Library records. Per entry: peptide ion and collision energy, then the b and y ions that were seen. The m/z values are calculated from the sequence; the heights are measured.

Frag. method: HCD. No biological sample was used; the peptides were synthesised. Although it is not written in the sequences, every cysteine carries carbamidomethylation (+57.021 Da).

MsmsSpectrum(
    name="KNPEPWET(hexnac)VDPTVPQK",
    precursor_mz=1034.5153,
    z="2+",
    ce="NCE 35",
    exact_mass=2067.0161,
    Mz=[147.1128,243.1452,275.1714,372.2242,469.2405,471.2926,669.3930,784.4199,881.4152,883.4883],
    intensity=[200,700,200,10000,1300,500,3999,700,200,600],
    label=["y1","b2","y2","y3","b4","y4","y6","y7","b7","y8"]
)

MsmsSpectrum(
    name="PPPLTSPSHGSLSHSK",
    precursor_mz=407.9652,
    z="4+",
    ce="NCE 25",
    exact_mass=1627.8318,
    Mz=[147.1128,195.1128,234.1448,284.8156,292.1656,346.1772,358.1903,371.2037,375.1879,405.2496,426.7198,458.2358,470.2358,478.9160,506.2973,511.2670,518.7621,529.7669,562.2782,571.3198,593.3293,612.8020,658.3519,669.3441,715.3734,717.8704,852.4323,939.4643],
    intensity=[300,800,600,700,300,2800,400,400,1100,3401,2500,700,1400,2600,1300,2800,10000,300,4099,200,400,2000,300,500,1300,300,300,200],
    label=["y1","b2","y2","y8+++","b3","y10+++","y7++","y3","y11+++","b4","y8++","y4","y9++","y14+++","b5","y15+++","y10++","b11++","y11++","y5","b6","y12++","y6","y13++","y7","y14++","y8","y9"]
)

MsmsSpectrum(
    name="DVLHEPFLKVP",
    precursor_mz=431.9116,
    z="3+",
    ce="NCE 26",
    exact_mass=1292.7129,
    Mz=[116.0706,215.1026,215.1390,228.6627,297.6477,343.2340,350.7232,456.3181,465.2456,483.7740,540.3160,589.8320,594.2882,603.3865,691.3409,700.4392,829.4818,838.4094,951.4935],
    intensity=[10000,3899,3799,400,300,1300,1200,2900,1000,1801,4199,1100,4099,600,2000,1200,600,1200,1500],
    label=["y1","b2","y2","y4++","b5++","y3","y6++","y4","b4","y8++","y9++","b10++","b5","y5","b6","y6","y7","b7","b8"]
)

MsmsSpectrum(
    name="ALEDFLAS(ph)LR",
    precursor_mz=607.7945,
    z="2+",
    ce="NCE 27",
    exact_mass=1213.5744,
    Mz=[175.1190,185.1284,288.2030,314.1711,393.6991,429.1980,455.2014,515.7339,526.2385,572.2759,576.2664,639.3226,689.3505,786.3910,901.4179,1030.4604],
    intensity=[1500,10000,2100,2000,500,2500,2900,500,4399,1000,2600,5000,700,5200,7402,7900],
    label=["y1","b2","y2","b3","y6++","b4","y3","y8++","y4","y9++","b5","y5","b6","y6","y7","y8"]
)

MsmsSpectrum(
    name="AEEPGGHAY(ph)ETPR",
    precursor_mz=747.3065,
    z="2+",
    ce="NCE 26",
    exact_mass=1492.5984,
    Mz=[201.0870,272.1717,330.1296,373.2194,477.1975,505.7082,534.2189,582.7453,647.2666,678.2842,711.7879,745.2916,749.3213,816.3287,953.3877,1010.4091,1067.4305,1121.3936,1164.4834,1222.4413],
    intensity=[500,400,200,300,200,100,100,10000,1200,400,200,300,200,500,300,200,200,200,700,100],
    label=["b2","y2","b3","y3","y7++","y8++","y9++","y10++","y11++","b7","y12++","y5","b8","y6","y7","y8","y9","b10","y10","b11"]
)